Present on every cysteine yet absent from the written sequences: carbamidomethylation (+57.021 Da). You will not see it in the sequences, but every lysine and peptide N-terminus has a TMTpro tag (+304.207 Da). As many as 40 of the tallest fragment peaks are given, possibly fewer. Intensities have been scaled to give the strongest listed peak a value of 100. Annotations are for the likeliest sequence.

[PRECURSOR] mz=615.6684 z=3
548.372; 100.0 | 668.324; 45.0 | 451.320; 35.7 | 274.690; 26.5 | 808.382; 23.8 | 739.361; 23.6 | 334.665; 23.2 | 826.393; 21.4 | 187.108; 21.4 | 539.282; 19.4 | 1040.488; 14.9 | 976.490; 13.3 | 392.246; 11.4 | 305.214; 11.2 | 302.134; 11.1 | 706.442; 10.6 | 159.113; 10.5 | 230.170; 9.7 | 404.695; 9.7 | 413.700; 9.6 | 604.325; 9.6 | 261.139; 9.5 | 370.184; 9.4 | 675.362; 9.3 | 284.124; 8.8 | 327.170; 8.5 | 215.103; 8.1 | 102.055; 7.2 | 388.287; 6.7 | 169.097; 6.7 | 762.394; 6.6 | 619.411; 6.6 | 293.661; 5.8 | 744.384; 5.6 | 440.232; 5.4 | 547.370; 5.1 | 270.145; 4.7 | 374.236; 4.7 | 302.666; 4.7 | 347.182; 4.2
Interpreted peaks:
451.32 → y1+ +K
548.37 → y2+ +P
274.69 → y2++
619.41 → y3+ +A
706.44 → y4+ +S
392.25 → b1+ +S
539.28 → b2+ +M(ox)
668.32 → b3+ +E
739.36 → b4+ +A
826.39 → b5+ +S
1040.49 → b7+ +VD
604.33 → b3-CH4SO+
675.36 → b4-CH4SO+
762.39 → b5-CH4SO+
808.38 → b5-H2O+
976.49 → b7-CH4SO+
159.11 → internal SV-CO
169.10 → internal AP
187.11 → internal SV
215.10 → internal VD
284.12 → internal SVD-H2O
302.13 → internal SVD
102.06 → immonium E
305.21 → cleaved tag
Best match: SM(ox)EASVDVSAPK
Est. probability: 0.99
Mods: oxidation on M2
Intensity explained: 79%
Bonds covered: 10 of 11
Protein match: Protein AHNAK2 (AHNAK2, Q8IVF2)
Precursor neutral mass: 1843.983 Da
Order not fixed by the main ion series: V6-D7

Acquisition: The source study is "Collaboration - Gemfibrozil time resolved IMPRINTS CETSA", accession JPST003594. The sample was obtained from Homo sapiens. Conditions of this sample: strain: PC3; fraction: 5. Proteolytic enzyme: trypsin. Instrument: Q Exactive; fragmentation: HCD.